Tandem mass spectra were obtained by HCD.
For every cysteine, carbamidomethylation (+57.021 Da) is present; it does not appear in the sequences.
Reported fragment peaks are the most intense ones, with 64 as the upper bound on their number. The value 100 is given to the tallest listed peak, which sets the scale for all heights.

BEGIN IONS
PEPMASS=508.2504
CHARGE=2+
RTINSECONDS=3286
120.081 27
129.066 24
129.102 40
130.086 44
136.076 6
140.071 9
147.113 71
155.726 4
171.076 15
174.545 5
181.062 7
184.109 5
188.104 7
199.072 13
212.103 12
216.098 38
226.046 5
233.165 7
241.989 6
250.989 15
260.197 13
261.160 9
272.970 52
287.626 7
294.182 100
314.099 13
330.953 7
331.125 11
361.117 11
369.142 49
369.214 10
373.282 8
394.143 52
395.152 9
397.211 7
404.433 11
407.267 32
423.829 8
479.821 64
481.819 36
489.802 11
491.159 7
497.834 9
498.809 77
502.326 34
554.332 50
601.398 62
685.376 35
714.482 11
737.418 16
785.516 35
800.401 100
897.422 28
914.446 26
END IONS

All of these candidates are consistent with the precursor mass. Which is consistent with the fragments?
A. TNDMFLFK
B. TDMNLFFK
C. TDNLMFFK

Selected: A, TNDMFLFK. b and y ions matched to peaks: 9 for A, 4 for B and 5 for C.

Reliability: very strong, 99%
Fragment ions: imm F = 120.081; y(1)-H2O = 129.102; y(1)-NH3 = 130.086; y(1) = 147.113; a(2) = 188.104; b(2)-NH3 = 199.072; b(2) = 216.098; int FL-CO = 233.165; int FL = 261.160; y(2) = 294.182; b(3)-NH3 = 314.099; b(3) = 331.125; int NDM = 361.117; int DMF = 394.143; y(3) = 407.267; y(4) = 554.332; y(5) = 685.376; y(6) = 800.401; y(7)-NH3 = 897.422; y(7) = 914.446